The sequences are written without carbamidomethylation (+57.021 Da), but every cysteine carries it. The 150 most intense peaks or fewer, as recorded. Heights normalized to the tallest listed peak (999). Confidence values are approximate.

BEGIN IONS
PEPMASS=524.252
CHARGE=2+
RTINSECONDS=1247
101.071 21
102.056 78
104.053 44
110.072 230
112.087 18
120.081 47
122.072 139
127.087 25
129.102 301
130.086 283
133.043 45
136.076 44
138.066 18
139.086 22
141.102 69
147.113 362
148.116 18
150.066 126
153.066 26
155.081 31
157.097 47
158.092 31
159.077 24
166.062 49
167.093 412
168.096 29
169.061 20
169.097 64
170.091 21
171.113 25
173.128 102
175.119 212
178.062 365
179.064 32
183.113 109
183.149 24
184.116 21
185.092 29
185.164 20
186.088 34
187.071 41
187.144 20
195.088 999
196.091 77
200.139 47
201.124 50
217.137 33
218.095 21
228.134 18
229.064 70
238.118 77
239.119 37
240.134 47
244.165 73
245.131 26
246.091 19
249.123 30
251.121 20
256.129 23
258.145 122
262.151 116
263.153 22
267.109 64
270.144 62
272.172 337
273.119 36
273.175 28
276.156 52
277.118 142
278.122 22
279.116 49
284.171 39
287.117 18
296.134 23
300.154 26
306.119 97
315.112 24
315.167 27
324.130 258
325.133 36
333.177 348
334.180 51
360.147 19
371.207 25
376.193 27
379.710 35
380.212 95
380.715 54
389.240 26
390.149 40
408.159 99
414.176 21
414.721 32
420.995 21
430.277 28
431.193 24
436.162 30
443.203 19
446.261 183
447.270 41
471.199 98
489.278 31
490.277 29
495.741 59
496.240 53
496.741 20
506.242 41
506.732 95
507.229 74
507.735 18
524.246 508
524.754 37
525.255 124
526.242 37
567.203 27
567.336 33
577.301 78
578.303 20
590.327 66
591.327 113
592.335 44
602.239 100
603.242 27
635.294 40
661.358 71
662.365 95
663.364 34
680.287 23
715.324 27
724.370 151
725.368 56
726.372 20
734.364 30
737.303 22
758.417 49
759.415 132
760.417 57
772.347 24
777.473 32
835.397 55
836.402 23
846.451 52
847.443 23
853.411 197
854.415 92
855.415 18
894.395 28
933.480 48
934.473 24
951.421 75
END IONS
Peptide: GHEFMIGEK
P(correct): 99%
Mods: none
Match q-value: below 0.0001
Species: Chlamydomonas reinhardtii
Neutral mass: 1046.489 Da
Peak assignments: 147.11 y1, 276.16 y2, 333.18 y3, 446.26 y4, 577.30 y5, 724.37 y6, 853.41 y7, 495.74 y8++, 195.09 b2, 324.13 b3, 471.20 b4, 602.24 b5, 715.32 b6, 772.35 b7, 129.10 y1-H2O, 130.09 y1-NH3, 258.15 y2-H2O, 315.17 y3-H2O, 835.40 y7-H2O, 306.12 b3-H2O, 167.09 a2, 296.13 a3, 443.20 a4, 524.25 prec++, 159.08 GE-CO internal, 169.06 GE-H2O internal, 171.11 IG internal, 187.07 GE internal, 217.14 MI-CO internal, 245.13 MI internal, 249.12 EF-CO internal, 251.12 FM-CO internal, 267.11 HE internal, 277.12 EF internal, 279.12 FM internal, 300.15 IGE internal, 390.15 EFM-H2O internal, 408.16 EFM internal, 414.18 HEF internal, 431.19 MIGE internal, 102.06 imm E, 104.05 imm M, 110.07 imm H, 120.08 imm F, 148.12 y1 13C, 168.10 a2 13C, 196.09 b2 13C, 278.12 EF internal 13C, 325.13 b3 13C, 334.18 y3 13C, 496.24 y8++ 13C, 496.74 y8++ 13C2, 578.30 y5 13C, 603.24 b5 13C, 725.37 y6 13C, 726.37 y6 13C2, 836.40 y7-H2O 13C, 854.42 y7 13C, 855.42 y7 13C2
Apparently also in the isolation window: LSSPATLNSR (2+), giving 175.12 y1, 201.12 b2, 262.15 y2, 376.19 y3, 489.28 y4, 590.33 y5, 661.36 y6, 758.42 y7

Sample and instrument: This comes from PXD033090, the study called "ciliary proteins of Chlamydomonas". The sample originates from Chlamydomonas reinhardtii. The study asks how different transition zone proteins control the protein composition of cilia in Chlamydomonas reinhardtii. Cilia were isolated from wild type and three transition zone mutants (tctn1, cep290, nphp4) and profiled by label-free proteomics. Recorded for this sample: strain: 21gr (CC-1690, mt+); genotype: wild type; material: cilia. For digestion, trypsin was used. Recorded with HCD fragmentation (instrument: Q Exactive HF).